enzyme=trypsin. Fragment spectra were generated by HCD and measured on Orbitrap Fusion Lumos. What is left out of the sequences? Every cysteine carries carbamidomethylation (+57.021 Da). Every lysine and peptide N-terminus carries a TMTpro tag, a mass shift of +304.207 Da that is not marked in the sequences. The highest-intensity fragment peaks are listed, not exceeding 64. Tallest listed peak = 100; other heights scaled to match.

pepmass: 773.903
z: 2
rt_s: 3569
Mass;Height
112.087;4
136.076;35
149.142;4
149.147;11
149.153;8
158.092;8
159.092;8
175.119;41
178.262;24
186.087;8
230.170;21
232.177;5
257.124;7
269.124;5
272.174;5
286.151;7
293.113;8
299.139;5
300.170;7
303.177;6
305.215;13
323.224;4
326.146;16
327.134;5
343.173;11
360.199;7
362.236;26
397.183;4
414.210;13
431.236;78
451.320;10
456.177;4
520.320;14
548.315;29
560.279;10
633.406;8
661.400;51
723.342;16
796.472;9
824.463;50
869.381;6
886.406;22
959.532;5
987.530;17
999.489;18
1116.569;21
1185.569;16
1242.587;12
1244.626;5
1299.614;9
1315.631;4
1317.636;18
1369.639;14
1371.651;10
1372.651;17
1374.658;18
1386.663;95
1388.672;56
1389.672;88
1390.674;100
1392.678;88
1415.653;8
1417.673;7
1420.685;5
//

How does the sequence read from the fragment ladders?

Neutral mass 1545.791 Da (precursor m/z 773.903, 2+).

The y ladder begins at 19.018 (water plus a proton) and is read from the C-terminus:
y1 175.119: +156.101 = R
y2 303.177: +128.058 = Q
y3 360.199: +57.022 = G
y4 431.236: +71.037 = A
y5 560.279: +129.043 = E
y6 723.342: +163.063 = Y
y7 886.406: +163.064 = Y
y8 999.489: +113.083 = L/I
y9 1185.569: +186.080 = W
End of the y ladder to MH+: 361.23 = G with the terminal +304.21

Here is the b series, read from the N-terminus and starting from a proton (1.007):
b1 362.236: +361.229 = G with the terminal +304.21
b2 548.315: +186.079 = W
b3 661.400: +113.085 = L/I
b4 824.463: +163.063 = Y
b5 987.530: +163.067 = Y
b6 1116.569: +129.039 = E
b? 1244.626: +128.057 = possibly Q, or A + G
Difference between MH+ less water and the last b ion: 284.16 = possibly Q + R

The peptide assignment is GWLYYEAGQR, for which the calculated mass is 1545.790 Da. Note that the steps do not separate L from I.

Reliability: high
Ions assigned: 112.09 -> R-NH3 immonium, 136.08 -> Y immonium, 158.09 -> y1-NH3, 159.09 -> W immonium, 175.12 -> y1, 186.09 -> int GQ, 257.12 -> int AGQ, 272.17 -> int WL-CO, 286.15 -> y2-NH3, 293.11 -> int YE, 299.14 -> int YY-CO, 300.17 -> int WL, 303.18 -> y2, 305.22 -> whole tag, 327.13 -> int YY, 343.17 -> y3-NH3, 360.20 -> y3, 362.24 -> b1, 414.21 -> y4-NH3, 431.24 -> y4, 456.18 -> int YYE, 520.32 -> a2, 548.32 -> b2, 560.28 -> y5, 633.41 -> a3, 661.40 -> b3, 723.34 -> y6, 796.47 -> a4, 824.46 -> b4, 869.38 -> y7-NH3, 886.41 -> y7, 959.53 -> a5, 987.53 -> b5, 999.49 -> y8, 1116.57 -> b6, 1185.57 -> y9, 1244.63 -> b8